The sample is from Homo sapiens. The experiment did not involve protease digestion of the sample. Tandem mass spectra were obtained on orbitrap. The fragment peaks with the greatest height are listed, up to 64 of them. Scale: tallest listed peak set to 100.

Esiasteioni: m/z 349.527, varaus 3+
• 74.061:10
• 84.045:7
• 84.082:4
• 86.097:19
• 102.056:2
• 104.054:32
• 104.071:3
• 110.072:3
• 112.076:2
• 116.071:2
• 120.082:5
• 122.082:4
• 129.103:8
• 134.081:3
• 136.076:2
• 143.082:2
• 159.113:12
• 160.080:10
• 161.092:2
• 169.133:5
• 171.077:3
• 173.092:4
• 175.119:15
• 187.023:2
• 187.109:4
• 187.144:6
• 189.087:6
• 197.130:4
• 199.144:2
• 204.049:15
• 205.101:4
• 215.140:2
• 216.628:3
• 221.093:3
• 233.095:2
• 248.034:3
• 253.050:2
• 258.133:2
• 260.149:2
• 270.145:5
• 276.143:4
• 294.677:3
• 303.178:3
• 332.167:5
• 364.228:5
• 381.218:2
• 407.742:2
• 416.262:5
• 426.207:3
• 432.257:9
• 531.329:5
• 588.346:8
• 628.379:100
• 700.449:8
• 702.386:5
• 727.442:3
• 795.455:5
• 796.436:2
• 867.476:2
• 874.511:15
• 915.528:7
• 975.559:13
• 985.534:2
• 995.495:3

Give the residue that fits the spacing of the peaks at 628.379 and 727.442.
The observed gap, 99.063, agrees with the residue mass of valine (V), 99.068.

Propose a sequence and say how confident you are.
{"MTSVPVKER": 0.99}

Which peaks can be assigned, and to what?
immonium T	74.061
immonium E-H2O	84.045
immonium K-NH3	84.082
immonium E	102.056
immonium M	104.054
int. SV-CO	159.113
int. TS-CO	161.092
int. VP-CO	169.133
int. TS-H2O	171.077
y1	175.119
int. SV	187.109
int. TS	189.087
int. VP	197.130
a2	205.101
y3^2+	216.628
b2	233.095
y6^2+	364.228
y7^2+	407.742
y3	432.257
y4	531.329
y5	628.379
y6	727.442
y8	915.528

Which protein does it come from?
F-box/WD repeat-containing protein 4 (FBXW4, P57775), residues 88 to 96.

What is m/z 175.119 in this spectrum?
m/z 175.119 is y1: the last residue (R), charge 1+.

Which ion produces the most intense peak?
At m/z 628.379 the ion is y5, which denotes the last 5 residues (PVKER), charge 1+.

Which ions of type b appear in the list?
b2.